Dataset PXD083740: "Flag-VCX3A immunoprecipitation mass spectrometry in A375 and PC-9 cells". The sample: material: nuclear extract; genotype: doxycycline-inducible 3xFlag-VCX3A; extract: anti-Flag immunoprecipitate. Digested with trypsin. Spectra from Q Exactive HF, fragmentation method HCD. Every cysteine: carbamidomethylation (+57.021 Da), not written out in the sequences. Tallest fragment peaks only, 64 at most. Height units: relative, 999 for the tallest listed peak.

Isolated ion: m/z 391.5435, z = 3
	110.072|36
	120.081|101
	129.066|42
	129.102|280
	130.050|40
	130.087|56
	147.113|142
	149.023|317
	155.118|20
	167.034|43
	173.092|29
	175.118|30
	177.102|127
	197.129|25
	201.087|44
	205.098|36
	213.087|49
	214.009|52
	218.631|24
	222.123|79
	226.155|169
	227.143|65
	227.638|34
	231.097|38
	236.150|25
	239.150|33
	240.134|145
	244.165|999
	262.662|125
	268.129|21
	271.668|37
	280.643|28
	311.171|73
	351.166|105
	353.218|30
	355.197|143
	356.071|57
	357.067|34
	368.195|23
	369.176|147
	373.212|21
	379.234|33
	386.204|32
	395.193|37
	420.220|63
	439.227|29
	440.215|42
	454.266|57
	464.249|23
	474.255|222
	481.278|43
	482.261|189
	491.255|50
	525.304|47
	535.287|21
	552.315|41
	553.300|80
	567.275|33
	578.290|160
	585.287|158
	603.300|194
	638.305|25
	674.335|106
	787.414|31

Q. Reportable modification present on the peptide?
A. None to report.

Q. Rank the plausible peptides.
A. QKELAETEPK (confident)

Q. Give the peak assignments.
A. y1 +K = 147.113, y2 +P = 244.165, y3 +E = 373.212, y4 +T = 474.255, y5 +E = 603.300, y6 +A = 674.335, y7 +L = 787.414, b3 +QKE = 386.204, y1-H2O = 129.102, y1-NH3 = 130.087, y2-H2O = 226.155, y2-NH3 = 227.143, y3-H2O = 355.197, y5-H2O = 585.287, b2-H2O = 239.150, b2-NH3 = 240.134, b2-H2O++ = 120.081, b3-H2O = 368.195, b3-NH3 = 369.176, b4-H2O = 481.278, b4-NH3 = 482.261, b5-H2O = 552.315, b5-NH3 = 553.300, int(AE-CO) = 173.092, int(AE) = 201.087, int(ET-H2O) = 213.087, int(ET) = 231.097

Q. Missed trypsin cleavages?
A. Uncut after K2; total 1.

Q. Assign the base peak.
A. m/z 244.165 is identified as y2, representing the last 2 residues (PK), charge 1+.

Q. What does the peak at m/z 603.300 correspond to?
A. The ion at m/z 603.300 is y5, corresponding to the last 5 residues (ETEPK), charge 1+.